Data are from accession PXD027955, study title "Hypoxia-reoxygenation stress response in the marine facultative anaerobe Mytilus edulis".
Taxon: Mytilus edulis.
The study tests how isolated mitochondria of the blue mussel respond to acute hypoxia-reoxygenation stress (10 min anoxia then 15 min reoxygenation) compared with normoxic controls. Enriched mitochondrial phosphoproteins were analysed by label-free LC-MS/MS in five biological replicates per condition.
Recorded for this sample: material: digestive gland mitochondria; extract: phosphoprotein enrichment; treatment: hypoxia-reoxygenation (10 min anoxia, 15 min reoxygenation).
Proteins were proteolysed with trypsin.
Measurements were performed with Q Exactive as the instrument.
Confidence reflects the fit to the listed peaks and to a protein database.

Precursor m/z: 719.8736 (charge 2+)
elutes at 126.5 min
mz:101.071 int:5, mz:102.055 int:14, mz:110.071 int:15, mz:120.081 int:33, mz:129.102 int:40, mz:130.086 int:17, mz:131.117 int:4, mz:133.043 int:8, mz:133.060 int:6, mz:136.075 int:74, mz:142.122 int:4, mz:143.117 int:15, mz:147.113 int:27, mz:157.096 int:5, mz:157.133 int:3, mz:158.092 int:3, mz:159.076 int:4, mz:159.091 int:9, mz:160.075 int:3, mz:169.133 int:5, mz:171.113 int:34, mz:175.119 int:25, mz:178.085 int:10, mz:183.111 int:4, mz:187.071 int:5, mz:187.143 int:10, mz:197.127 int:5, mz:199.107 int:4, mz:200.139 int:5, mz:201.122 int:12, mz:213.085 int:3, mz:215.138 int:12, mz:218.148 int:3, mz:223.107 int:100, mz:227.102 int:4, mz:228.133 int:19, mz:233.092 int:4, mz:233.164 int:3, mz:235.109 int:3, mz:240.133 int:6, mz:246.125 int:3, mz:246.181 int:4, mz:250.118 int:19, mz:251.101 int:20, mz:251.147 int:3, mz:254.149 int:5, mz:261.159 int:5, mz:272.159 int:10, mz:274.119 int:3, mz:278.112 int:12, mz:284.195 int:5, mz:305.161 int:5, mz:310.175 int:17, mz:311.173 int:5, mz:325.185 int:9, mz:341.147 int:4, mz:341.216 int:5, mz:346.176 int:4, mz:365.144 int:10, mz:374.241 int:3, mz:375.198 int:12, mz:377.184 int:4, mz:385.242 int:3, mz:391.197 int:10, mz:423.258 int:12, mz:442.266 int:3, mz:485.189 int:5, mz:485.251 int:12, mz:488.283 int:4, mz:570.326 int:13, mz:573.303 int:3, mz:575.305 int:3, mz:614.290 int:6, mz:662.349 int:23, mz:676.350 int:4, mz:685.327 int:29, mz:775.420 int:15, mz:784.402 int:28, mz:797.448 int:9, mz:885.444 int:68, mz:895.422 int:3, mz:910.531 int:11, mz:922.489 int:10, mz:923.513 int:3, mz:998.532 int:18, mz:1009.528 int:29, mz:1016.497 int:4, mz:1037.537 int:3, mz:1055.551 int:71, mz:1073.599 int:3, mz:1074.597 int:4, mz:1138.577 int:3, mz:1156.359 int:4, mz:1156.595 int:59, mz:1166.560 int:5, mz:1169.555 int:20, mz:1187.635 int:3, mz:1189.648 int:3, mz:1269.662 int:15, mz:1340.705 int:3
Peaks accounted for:
mz,ion
175.119,y1
375.198,y3
488.283,y4
575.305,y5
662.349,y6
775.420,y7
922.489,y8
1009.528,y9
1169.555,y10
157.096,b2
158.092,y1-NH3
129.102,a2
102.055,imm E
120.081,imm F
133.043,imm C(cam)
Best hit: GVLC(+57.02)SFISSLAER (confident)
PTMs: carbamidomethylation on C4; Chemical formula: C62H103N17O20S; Bond coverage: 10 of 12; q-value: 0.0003; Taxon: Mytilus edulis; Measured neutral mass: 1437.733 Da
Looks chimeric with: VALTGLTVAEYFR (2+), giving b2 171.113, b3 284.195, b4 385.242, b5 442.266, y3 485.251, y4 614.290, y5 685.327, y7 885.444, y8 998.532, y9 1055.551, y10 1156.595